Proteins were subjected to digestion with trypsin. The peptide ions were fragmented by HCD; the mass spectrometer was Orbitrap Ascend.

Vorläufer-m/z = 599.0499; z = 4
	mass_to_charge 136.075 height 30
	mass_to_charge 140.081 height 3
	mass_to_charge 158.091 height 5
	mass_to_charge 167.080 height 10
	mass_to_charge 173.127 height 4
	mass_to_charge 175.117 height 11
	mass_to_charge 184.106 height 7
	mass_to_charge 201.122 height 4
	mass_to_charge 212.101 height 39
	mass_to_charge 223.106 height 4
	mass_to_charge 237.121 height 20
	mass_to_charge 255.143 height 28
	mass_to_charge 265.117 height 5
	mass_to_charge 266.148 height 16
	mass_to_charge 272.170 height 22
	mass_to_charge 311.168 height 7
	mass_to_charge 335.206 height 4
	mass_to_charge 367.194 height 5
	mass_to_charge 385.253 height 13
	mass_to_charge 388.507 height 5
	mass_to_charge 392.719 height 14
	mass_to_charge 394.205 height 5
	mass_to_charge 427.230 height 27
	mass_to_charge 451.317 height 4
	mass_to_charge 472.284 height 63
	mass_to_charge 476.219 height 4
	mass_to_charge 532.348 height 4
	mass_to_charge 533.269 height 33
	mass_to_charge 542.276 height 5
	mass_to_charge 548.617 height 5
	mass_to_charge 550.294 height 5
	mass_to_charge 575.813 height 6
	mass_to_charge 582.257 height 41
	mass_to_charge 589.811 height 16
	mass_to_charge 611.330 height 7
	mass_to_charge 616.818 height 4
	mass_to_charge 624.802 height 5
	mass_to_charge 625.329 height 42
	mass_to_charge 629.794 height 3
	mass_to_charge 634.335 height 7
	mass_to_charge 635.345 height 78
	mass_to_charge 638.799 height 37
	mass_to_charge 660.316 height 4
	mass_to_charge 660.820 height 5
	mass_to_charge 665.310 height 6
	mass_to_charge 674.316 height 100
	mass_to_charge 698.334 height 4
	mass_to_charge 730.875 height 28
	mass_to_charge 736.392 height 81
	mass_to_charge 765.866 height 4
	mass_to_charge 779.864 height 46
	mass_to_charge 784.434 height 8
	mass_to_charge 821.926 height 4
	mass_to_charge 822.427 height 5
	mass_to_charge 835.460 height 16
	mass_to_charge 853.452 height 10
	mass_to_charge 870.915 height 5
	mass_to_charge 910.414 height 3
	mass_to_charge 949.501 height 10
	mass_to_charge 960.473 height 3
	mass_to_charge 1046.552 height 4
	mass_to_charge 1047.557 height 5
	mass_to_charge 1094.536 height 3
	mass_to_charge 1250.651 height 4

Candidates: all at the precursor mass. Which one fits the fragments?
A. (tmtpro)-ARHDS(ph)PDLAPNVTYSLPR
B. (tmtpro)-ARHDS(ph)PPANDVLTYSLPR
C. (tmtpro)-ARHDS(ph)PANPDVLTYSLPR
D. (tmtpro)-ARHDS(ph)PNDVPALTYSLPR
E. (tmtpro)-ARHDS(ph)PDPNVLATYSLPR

A

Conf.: 0.99
Peak assignments: [(175.117, "y(1)"), (272.170, "y(2)"), (385.253, "y(3)"), (472.284, "y(4)"), (635.345, "y(5)"), (736.392, "y(6)"), (835.460, "y(7)"), (949.501, "y(8)"), (1046.552, "y(9)"), (532.348, "b(2)"), (335.206, "b(3)++"), (784.434, "b(4)"), (392.719, "b(4)++"), (476.219, "b(5)++"), (582.257, "b(7)++"), (388.507, "b(7)+++"), (638.799, "b(8)++"), (674.316, "b(9)++"), (779.864, "b(11)++"), (158.091, "y(1)-NH3"), (255.143, "y(2)-NH3"), (550.294, "y(10)-H2O++"), (960.473, "y(17)-H3PO4++"), (853.452, "b(5)-H3PO4"), (427.230, "b(5)-H3PO4++"), (533.269, "b(7)-H3PO4++"), (589.811, "b(8)-H3PO4++"), (629.794, "b(8)-H2O++"), (625.329, "b(9)-H3PO4++"), (665.310, "b(9)-H2O++"), (730.875, "b(11)-H3PO4++"), (870.915, "b(13)-H2O++"), (173.127, "internal VT-CO"), (184.106, "internal PN-CO"), (201.122, "internal VT"), (212.101, "internal PN"), (237.121, "internal TY-CO"), (265.117, "internal TY"), (311.168, "internal PNV"), (136.075, "Imm-Y"), (1047.557, "y(9) 13C")]